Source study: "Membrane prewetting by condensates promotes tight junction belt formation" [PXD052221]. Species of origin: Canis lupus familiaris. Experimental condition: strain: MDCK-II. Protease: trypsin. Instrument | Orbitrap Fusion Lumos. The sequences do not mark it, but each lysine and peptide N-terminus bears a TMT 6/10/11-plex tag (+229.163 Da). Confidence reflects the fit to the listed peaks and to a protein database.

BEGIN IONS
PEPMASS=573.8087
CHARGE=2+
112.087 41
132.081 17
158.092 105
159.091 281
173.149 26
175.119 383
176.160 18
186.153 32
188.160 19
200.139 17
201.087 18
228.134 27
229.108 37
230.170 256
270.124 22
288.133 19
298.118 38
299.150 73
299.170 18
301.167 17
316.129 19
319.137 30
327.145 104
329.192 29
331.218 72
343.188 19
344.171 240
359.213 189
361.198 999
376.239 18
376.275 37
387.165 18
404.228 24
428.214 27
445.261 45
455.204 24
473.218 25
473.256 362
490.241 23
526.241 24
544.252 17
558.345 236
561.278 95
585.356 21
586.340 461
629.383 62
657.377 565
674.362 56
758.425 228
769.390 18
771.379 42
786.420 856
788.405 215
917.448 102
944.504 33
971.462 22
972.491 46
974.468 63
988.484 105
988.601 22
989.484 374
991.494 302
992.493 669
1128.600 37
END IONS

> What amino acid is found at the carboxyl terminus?
Arginine, written R.

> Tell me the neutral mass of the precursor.
Neutral mass: 1145.603 Da; formula: (m/z − 1.00728) × 2.

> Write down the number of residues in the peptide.
Peptide length = 7 residues.

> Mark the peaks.
175.119	y1
361.198	y2
490.241	y3
561.278	y4
674.362	y5
788.405	y6
359.213	b1
473.256	b2
586.340	b3
657.377	b4
786.420	b5
972.491	b6
158.092	y1-NH3
343.188	y2-H2O
344.171	y2-NH3
473.218	y3-NH3
544.252	y4-NH3
771.379	y6-NH3
769.390	b5-NH3
331.218	a1
445.261	a2
558.345	a3
629.383	a4
758.425	a5
944.504	a6
200.139	internal NI-CO
201.087	internal AE
228.134	internal NI
288.133	internal EW-CO
298.118	internal EW-H2O
299.170	internal NIA
316.129	internal EW
387.165	internal AEW
428.214	internal NIAE
112.087	Imm-R-NH3
159.091	Imm-W
230.170	intact tag

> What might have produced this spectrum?
ENIAEWR, probability 99%

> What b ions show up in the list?
b1, b2, b3, b4, b5 and b6.

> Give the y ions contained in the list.
y1, y2, y3, y4, y5 and y6.

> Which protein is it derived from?
ribose-phosphate diphosphokinase (PRPS2, A0A8C0N0N4), residues 157 to 163.

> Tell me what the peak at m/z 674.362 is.
m/z 674.362 is due to y5, that is, the last 5 residues (IAEWR), charge 1+.